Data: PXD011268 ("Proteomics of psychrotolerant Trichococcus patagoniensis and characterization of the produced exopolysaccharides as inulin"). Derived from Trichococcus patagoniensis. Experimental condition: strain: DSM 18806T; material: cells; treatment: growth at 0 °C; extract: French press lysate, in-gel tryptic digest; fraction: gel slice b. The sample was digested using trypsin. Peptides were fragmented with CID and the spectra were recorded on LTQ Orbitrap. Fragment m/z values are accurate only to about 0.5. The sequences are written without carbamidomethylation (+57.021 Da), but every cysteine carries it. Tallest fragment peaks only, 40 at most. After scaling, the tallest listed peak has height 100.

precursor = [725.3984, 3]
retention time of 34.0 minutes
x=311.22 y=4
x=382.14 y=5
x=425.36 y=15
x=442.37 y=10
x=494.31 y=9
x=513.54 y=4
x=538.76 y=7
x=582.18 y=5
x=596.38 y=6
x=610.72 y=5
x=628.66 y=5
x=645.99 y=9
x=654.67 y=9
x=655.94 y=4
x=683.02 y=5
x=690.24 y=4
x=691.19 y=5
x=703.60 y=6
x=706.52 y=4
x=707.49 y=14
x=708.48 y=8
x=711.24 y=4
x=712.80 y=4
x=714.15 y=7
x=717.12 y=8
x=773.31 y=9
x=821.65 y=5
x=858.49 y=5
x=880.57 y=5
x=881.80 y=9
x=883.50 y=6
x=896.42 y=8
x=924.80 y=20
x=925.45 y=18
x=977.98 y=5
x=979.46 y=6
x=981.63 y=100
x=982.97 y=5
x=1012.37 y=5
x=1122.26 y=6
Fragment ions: 538.76 [y9++]; 596.38 [y10++ +D]; 645.99 [y11++ +V]; 773.31 [y14++ +VGV]; 881.80 [y16++ +SE]; 925.45 [y17++ +S]; 981.63 [y18++ +L]; 654.67 [y18+++]; 707.49 [y6-NH3+]; 708.48 [y6-NH3+ isotope]
Peptide matches:
1. VILSSEVGVVDVRPEDVAYK [90%]
Matched intensity: 50% | From protein: Glutamate synthase (NADH) large subunit (C8U37_10539, A0A2T5IMV9) | Measured neutral mass: 2173.173 Da | Stretches of unproven order: V1-I2, S5-E6, V7-V9, V12-K20